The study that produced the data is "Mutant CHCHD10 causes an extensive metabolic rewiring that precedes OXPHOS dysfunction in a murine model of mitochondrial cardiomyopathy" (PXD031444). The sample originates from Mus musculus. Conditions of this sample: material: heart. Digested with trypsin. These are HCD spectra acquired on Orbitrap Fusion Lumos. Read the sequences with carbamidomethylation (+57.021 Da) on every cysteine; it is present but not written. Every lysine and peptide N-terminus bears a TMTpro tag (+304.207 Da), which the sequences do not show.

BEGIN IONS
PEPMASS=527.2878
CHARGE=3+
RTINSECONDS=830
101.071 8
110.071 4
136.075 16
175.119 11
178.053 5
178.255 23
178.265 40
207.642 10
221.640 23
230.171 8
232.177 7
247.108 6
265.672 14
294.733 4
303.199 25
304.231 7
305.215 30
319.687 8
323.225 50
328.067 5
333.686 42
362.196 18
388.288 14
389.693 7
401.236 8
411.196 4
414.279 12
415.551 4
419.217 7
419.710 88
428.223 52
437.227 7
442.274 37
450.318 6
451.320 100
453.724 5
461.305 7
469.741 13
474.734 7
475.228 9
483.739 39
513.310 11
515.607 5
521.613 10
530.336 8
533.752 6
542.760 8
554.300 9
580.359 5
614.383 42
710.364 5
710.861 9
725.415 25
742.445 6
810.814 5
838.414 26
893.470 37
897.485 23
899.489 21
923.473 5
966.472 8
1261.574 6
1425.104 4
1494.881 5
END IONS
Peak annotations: y1 +K at 451.320 | y2 +Y at 614.383 | y3 +Q at 742.445 | b1 +H at 442.274 | b1++ at 221.640 | b2 +A at 513.310 | b3++ +H[Oxidation] at 333.686 | b4++ +G at 362.196 | b5 +D at 838.414 | b5++ at 419.710 | b6 +Q at 966.472 | b6++ at 483.739 | y3-NH3 at 725.415 | b6-H2O++ at 474.734 | b6-NH3++ at 475.228 | a1 at 414.279 | prec-NH3+++ at 521.613 | Q immonium at 101.071 | H immonium at 110.071 | Y immonium at 136.075 | cleaved tag at 305.215
Proposed peptides:
- HAH[Oxidation]GDQYK - 90%
Modifications: oxidation on H3 | Chemical formula: C57[13C]14H108N16[15N]4O20 | Theoretical neutral mass: 1578.8400 Da | Backbone bonds with an ion: 7 of 7 | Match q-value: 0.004 | Protein match: Isocitrate dehydrogenase [NADP], mitochondrial (Idh2, P54071) | Species: Mus musculus